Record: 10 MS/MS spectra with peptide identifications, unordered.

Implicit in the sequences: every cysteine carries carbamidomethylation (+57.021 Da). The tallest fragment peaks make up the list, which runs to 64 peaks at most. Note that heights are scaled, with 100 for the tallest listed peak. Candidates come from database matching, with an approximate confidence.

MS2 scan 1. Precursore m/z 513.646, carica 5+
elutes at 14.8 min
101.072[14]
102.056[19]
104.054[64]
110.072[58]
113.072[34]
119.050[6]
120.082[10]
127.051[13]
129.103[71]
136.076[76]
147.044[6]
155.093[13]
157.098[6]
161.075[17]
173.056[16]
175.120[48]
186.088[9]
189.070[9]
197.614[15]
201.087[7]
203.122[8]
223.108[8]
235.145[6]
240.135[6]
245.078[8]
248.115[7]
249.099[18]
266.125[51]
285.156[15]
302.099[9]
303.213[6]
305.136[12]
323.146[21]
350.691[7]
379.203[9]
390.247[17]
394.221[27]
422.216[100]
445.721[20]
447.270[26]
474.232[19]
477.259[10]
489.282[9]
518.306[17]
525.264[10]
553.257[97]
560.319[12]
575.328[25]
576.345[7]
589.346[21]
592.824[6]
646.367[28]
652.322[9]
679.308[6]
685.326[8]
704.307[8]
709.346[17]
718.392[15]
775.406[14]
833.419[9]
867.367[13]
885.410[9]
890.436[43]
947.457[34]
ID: HQGVMVGMGQKDSYVGDEAQSKRG 99%
Intensity explained: 74%; Observed mass: 2563.194 Da
Explained peaks: 447.270: y4, 575.328: y5, 646.367: y6, 775.406: y7, 890.436: y8, 445.721: y8++, 947.457: y9, 474.232: y9++, 266.125: b2, 323.146: b3, 422.216: b4, 553.257: b5, 652.322: b6, 709.346: b7, 379.203: y7-H2O++, 248.115: b2-H2O, 249.099: b2-NH3, 305.136: b3-H2O, 394.221: a4, 525.264: a5, 129.103: int(GV-CO), 157.098: int(GV), 161.075: int(GM-CO), 173.056: int(GD), 186.088: int(QG), 189.070: int(GM), 201.087: int(EA), 245.078: int(DE), 285.156: int(QGV), 302.099: int(GDE), 101.072: Imm-Q, 102.056: Imm-E, 104.054: Imm-M, 110.072: Imm-H, 136.076: Imm-Y

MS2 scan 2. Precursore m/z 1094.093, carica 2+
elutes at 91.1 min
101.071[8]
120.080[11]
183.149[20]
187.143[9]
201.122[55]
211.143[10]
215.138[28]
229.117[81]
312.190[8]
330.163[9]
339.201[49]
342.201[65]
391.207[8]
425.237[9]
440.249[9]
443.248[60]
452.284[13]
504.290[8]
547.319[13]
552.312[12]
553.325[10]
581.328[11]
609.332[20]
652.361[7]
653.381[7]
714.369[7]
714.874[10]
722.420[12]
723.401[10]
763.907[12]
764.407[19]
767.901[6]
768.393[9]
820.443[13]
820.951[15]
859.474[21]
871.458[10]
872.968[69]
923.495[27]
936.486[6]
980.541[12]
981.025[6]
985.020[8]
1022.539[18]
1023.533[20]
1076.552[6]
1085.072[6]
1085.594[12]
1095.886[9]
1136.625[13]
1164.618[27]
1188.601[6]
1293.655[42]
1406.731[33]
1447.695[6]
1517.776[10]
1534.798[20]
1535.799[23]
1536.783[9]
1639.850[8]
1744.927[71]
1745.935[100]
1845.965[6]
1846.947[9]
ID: DILTPIQIEAAYHLGPHVIS 99%
Intensity explained: 79%; Observed mass: 2186.171 Da
Explained peaks: 552.312: y5, 609.332: y6, 722.420: y7, 859.474: y8, 1022.539: y9, 1164.618: y11, 1293.655: y12, 1406.731: y13, 1534.798: y14, 767.901: y14++, 1744.927: y16, 872.968: y16++, 1845.965: y17, 923.495: y17++, 229.117: b2, 342.201: b3, 443.248: b4, 653.381: b6, 985.020: b18++, 1517.776: y14-NH3, 425.237: b4-H2O, 764.407: b7-NH3, 201.122: a2, 1085.072: p-H2O++, 183.149: int(PI-CO), 187.143: int(LT-CO), 211.143: int(PI), 215.138: int(LT), 312.190: int(LTP), 339.201: int(PIQ), 391.207: int(GPHV), 440.249: int(TPIQ), 452.284: int(PIQI), 581.328: int(PIQIE), 652.361: int(PIQIEA), 101.071: Imm-Q, 1535.799: y14 M+1, 1745.935: y16 M+1

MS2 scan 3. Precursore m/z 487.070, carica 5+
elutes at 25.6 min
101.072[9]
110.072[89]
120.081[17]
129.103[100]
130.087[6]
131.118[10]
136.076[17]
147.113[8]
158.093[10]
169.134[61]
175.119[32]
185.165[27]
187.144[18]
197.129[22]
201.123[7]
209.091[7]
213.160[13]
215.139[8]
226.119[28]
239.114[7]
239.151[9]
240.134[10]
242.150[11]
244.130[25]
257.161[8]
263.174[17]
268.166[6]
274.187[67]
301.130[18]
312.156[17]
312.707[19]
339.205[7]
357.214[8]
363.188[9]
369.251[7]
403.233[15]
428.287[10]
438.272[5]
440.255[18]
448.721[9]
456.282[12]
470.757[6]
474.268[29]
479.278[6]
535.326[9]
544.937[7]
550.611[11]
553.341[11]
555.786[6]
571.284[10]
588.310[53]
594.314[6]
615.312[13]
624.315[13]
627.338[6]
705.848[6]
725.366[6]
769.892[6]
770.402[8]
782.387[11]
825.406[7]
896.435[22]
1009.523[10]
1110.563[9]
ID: PVDKIVLQKYHTINGHNAEVR 99%
Intensity explained: 71%; Observed mass: 2430.314 Da
Explained peaks: 175.119: y1, 274.187: y2, 403.233: y3, 474.268: y4, 588.310: y5, 725.366: y6, 363.188: y6++, 782.387: y7, 896.435: y8, 448.721: y8++, 1009.523: y9, 1110.563: y10, 555.786: y10++, 624.315: y11++, 705.848: y12++, 769.892: y13++, 197.129: b2, 312.156: b3, 440.255: b4, 553.341: b5, 158.093: y1-NH3, 257.161: y2-NH3, 571.284: y5-NH3, 615.312: y11-H2O++, 825.406: y14-NH3++, 535.326: b5-H2O, 268.166: b5-H2O++, 438.272: b8-H2O++, 169.134: a2, 185.165: int(IV-CO), 187.144: int(TI-CO), 213.160: int(IV), 215.139: int(TI), 239.114: int(HT), 242.150: int(LQ), 244.130: int(DK), 301.130: int(YH), 357.214: int(DKI), 456.282: int(VDKI), 101.072: Imm-Q, 110.072: Imm-H, 136.076: Imm-Y

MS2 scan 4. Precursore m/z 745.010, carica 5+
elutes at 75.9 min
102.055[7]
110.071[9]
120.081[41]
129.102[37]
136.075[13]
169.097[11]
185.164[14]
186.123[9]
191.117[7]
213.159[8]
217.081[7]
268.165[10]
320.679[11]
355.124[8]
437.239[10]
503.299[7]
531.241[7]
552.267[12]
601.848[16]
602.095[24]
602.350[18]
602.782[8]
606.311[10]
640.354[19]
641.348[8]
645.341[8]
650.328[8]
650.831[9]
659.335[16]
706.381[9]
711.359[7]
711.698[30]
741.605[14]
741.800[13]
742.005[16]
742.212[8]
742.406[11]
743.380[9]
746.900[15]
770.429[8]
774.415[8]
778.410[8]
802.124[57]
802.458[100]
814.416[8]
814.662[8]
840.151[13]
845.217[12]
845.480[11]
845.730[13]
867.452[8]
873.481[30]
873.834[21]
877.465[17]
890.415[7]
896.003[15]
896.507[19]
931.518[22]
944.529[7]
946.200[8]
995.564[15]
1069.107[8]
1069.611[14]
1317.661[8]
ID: SEKGESSGKNVTLPAVFKAPIRPDIVNFVHTNLR 90%
Intensity explained: 53%; Observed mass: 3720.014 Da
Explained peaks: 503.299: y4, 640.354: y5, 320.679: y5++, 896.003: y15++, 931.518: y16++, 995.564: y17++, 1069.107: y18++, 802.124: y21+++, 944.529: y25+++, 217.081: b2, 531.241: b5, 890.415: b9, 552.267: b11++, 602.782: b12++, 1317.661: b13, 659.335: b13++, 743.380: b15++, 650.328: b13-H2O++, 650.831: b13-NH3++, 741.605: p-NH3^5, 268.165: int(PAV), 102.055: Imm-E, 110.071: Imm-H, 120.081: Imm-F, 741.800: p-NH3^5 M+1, 742.005: p-NH3^5 M+2, 742.212: p-NH3^5 M+3, 802.458: y21+++ M+1, 896.507: y15++ M+1, 1069.611: y18++ M+1

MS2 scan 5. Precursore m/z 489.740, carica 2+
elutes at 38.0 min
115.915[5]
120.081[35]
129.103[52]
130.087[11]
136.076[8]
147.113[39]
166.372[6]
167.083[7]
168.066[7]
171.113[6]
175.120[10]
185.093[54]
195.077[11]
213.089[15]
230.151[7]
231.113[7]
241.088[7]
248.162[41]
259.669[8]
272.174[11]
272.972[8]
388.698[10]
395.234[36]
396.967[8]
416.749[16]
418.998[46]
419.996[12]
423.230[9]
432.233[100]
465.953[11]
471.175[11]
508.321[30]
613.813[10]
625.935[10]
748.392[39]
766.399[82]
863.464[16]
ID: DPEELFTK 90%
Intensity explained: 73%; Observed mass: 977.465 Da
Explained peaks: 147.113: y1, 248.162: y2, 395.234: y3, 508.321: y4, 766.399: y6, 863.464: y7, 432.233: y7++, 213.089: b2, 471.175: b4, 129.103: y1-H2O, 130.087: y1-NH3, 230.151: y2-H2O, 748.392: y6-H2O, 423.230: y7-H2O++, 195.077: b2-H2O, 185.093: a2, 120.081: Imm-F

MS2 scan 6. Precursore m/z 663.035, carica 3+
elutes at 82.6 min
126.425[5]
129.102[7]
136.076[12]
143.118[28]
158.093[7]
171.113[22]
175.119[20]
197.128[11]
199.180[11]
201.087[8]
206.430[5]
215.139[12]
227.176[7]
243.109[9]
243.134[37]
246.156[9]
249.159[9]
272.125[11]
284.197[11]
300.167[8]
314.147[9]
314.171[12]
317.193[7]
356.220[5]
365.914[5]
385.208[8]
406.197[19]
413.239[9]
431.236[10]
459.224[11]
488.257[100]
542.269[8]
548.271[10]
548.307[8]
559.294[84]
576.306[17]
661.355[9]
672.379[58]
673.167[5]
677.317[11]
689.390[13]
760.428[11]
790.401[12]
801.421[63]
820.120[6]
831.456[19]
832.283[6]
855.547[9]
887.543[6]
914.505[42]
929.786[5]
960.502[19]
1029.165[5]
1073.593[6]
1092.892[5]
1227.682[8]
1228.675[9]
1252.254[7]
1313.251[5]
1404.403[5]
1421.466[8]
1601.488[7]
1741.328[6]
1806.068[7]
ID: AVIEYLAAEILELAGNAAR 99%
Intensity explained: 78%; Observed mass: 1986.083 Da
Explained peaks: 175.119: y1, 246.156: y2, 317.193: y3, 431.236: y4, 488.257: y5, 559.294: y6, 672.379: y7, 801.421: y8, 914.505: y9, 171.113: b2, 284.197: b3, 413.239: b4, 576.306: b5, 689.390: b6, 760.428: b7, 831.456: b8, 960.502: b9, 1073.593: b10, 158.093: y1-NH3, 300.167: y3-NH3, 542.269: y6-NH3, 143.118: a2, 548.307: a5, 199.180: int(IL-CO), 201.087: int(AE), 215.139: int(IE-CO), 227.176: int(IL), 243.109: int(AGN), 243.134: int(IE), 272.125: int(AAE), 314.147: int(AGNA), 314.171: int(AEI), 356.220: int(EIL), 385.208: int(LAAE), 406.197: int(IEY), 136.076: Imm-Y

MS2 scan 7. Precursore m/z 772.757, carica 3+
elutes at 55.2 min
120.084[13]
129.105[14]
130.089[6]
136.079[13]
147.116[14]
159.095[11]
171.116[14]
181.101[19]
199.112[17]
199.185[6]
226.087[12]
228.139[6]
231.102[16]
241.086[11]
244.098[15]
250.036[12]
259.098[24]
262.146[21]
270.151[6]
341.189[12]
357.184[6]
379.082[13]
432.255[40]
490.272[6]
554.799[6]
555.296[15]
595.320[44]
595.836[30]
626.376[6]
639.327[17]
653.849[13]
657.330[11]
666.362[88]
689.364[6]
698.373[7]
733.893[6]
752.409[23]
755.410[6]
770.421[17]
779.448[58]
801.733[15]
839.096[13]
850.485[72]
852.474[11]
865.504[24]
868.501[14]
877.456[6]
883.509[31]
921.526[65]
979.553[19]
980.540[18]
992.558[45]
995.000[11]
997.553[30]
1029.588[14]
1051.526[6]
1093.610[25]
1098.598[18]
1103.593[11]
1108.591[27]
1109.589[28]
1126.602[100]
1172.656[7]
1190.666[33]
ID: (carb)-LNVMRIINEPTAAAIAYGLDK 90%
Intensity explained: 41%; Observed mass: 2315.249 Da
Explained peaks: 595.320: y5, 992.558: y10, 1093.610: y11, 595.836: y12++, 770.421: b6, 883.509: b7, 997.553: b8, 1126.602: b9, 698.373: b12++, 733.893: b13++, 752.409: b6-H2O, 865.504: b7-H2O, 979.553: b8-H2O, 980.540: b8-NH3, 490.272: b8-H2O++, 1108.591: b9-H2O, 1109.589: b9-NH3, 554.799: b9-H2O++, 555.296: b9-NH3++, 653.849: b11-H2O++, 689.364: b12-H2O++, 852.474: b16-H2O++, 136.079: Imm-Y

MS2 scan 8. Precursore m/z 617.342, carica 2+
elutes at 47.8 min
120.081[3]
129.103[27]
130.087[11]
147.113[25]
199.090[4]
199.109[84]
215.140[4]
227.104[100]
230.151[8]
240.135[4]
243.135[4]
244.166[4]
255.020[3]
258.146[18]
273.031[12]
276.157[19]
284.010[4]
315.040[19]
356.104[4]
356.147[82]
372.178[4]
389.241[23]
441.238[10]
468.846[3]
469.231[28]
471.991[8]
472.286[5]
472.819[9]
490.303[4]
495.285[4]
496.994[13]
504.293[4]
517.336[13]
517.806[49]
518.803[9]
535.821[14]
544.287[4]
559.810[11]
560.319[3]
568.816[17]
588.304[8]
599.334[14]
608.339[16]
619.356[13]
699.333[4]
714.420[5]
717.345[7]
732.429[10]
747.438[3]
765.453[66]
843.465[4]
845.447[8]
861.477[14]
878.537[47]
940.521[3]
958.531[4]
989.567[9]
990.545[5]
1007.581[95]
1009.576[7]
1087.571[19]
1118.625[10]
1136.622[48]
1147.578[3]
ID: PEELFTKLEK 99%
Intensity explained: 77%; Observed mass: 1232.669 Da
Explained peaks: 147.113: y1, 276.157: y2, 389.241: y3, 517.336: y4, 765.453: y6, 878.537: y7, 1007.581: y8, 504.293: y8++, 1136.622: y9, 568.816: y9++, 227.104: b2, 356.147: b3, 469.231: b4, 717.345: b6, 845.447: b7, 958.531: b8, 1087.571: b9, 544.287: b9++, 129.103: y1-H2O, 130.087: y1-NH3, 258.146: y2-H2O, 747.438: y6-H2O, 989.567: y8-H2O, 990.545: y8-NH3, 495.285: y8-H2O++, 559.810: y9-H2O++, 699.333: b6-H2O, 940.521: b8-H2O, 199.109: a2, 441.238: a4, 608.339: p-H2O++, 215.140: int(EL-CO), 230.151: int(TK), 243.135: int(EL), 372.178: int(EEL), 490.303: int(LFTK), 120.081: Imm-F

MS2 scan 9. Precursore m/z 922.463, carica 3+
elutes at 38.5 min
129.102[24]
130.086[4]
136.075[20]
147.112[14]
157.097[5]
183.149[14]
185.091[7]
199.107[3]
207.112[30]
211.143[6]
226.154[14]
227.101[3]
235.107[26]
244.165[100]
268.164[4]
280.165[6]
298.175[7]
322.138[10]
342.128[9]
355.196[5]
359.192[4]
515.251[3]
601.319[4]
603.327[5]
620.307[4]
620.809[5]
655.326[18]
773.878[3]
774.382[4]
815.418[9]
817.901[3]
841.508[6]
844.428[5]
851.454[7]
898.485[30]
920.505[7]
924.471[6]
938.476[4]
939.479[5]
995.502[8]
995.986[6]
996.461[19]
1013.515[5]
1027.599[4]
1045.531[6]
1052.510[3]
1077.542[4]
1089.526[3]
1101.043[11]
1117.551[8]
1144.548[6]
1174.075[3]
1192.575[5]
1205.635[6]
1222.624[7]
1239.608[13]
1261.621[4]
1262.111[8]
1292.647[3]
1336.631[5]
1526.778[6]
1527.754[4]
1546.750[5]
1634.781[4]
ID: AYSPLGSPDRPWAKPEDPSLLEDPK 99%
Intensity explained: 75%; Observed mass: 2764.367 Da
Explained peaks: 147.112: y1, 244.165: y2, 359.192: y3, 601.319: y5, 898.485: y8, 1013.515: y9, 1239.608: y11, 620.307: y11++, 939.479: y16++, 1045.531: y18++, 1117.551: y20++, 1222.624: y22++, 815.418: y22+++, 844.428: y23+++, 235.107: b2, 322.138: b3, 1526.778: b14, 1261.621: b23++, 129.102: y1-H2O, 130.086: y1-NH3, 226.154: y2-H2O, 995.502: y9-H2O, 655.326: b12-H2O++, 207.112: a2, 157.097: int(SP-CO), 183.149: int(PL-CO), 185.091: int(SP), 199.107: int(PE-CO), 211.143: int(PL), 227.101: int(PE), 268.164: int(PLG), 280.165: int(SPL-H2O), 298.175: int(SPL), 342.128: int(PED), 355.196: int(KPE), 136.075: Imm-Y, 620.809: y11++ M+1

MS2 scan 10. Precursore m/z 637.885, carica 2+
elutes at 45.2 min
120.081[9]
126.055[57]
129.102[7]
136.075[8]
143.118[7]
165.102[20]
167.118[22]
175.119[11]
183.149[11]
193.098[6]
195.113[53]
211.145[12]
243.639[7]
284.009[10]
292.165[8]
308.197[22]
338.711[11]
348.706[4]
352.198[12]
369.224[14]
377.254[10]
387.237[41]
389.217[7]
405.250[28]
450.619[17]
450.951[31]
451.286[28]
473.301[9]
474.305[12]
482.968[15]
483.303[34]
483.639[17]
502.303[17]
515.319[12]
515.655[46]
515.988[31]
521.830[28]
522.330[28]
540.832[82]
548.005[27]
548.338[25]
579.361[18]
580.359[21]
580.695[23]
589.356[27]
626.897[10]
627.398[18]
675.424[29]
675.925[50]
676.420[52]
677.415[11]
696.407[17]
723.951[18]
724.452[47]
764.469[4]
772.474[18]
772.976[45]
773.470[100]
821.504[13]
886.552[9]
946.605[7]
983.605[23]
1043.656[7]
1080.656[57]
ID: PPPPLPPPLPPR 99%
Intensity explained: 43%; Observed mass: 1273.755 Da
Explained peaks: 175.119: y1, 369.224: y3, 579.361: y5, 676.420: y6, 338.711: y6++, 773.470: y7, 387.237: y7++, 886.552: y8, 983.605: y9, 1080.656: y10, 540.832: y10++, 589.356: y11++, 195.113: b2, 292.165: b3, 389.217: b4, 502.303: b5, 696.407: b7, 352.198: y3-NH3, 167.118: a2, 474.305: a5, 308.197: int(PPL), 405.250: int(PPPL)

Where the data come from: Sample species: Homo sapiens. The data were collected using HCD fragmentation.